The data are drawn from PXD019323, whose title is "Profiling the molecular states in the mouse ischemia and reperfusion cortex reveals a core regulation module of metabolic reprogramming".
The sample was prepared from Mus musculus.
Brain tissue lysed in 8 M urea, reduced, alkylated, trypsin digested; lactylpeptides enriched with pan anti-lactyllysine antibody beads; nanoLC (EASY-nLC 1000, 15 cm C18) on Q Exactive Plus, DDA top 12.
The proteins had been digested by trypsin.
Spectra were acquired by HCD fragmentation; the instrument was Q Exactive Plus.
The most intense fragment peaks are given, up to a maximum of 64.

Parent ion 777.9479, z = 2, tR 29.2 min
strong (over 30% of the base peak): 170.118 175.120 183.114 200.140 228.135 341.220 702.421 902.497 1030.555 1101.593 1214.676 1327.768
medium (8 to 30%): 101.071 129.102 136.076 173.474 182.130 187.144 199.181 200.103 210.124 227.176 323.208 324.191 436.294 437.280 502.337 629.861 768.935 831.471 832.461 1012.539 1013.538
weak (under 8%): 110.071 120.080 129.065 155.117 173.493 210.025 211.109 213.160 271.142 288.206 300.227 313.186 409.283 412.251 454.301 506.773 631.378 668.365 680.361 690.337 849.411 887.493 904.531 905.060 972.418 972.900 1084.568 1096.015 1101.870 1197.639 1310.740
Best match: QVLLAQAEAEK(hib)IR
Confidence: 0.90
Modified residues: hydroxyisobutyrylation on K11; Elemental formula: C68H119N19O22; Mass error: +2.3 ppm; Bonds covered: 11 of 12; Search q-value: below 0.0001; Taxon: Mus musculus; Residues the ladder does not order: Q1-V2
Annotated peaks: a1 at 101.071, y1 at 175.120, LL-CO internal at 199.181, AQ internal at 200.103, a2 at 200.140, b2-H2O at 210.124, b2-NH3 at 211.109, VL internal at 213.160, LL internal at 227.176, b2 at 228.135, AQA internal at 271.142, y2 at 288.206, LAQ internal at 313.186, b3-H2O at 323.208, b3-NH3 at 324.191, b3 at 341.220, b4-H2O at 436.294, b4-NH3 at 437.280, b4 at 454.301, y3 at 502.337, y8-H2O(2+) at 506.773, y4 at 631.378, y5 at 702.421, p-H2O(2+) at 768.935, y6 at 831.471, y7 at 902.497, y8-H2O at 1012.539, y8-NH3 at 1013.538, y8 at 1030.555, y9-NH3 at 1084.568, y9 at 1101.593, y10-NH3 at 1197.639, y10 at 1214.676, y11-NH3 at 1310.740, y11 at 1327.768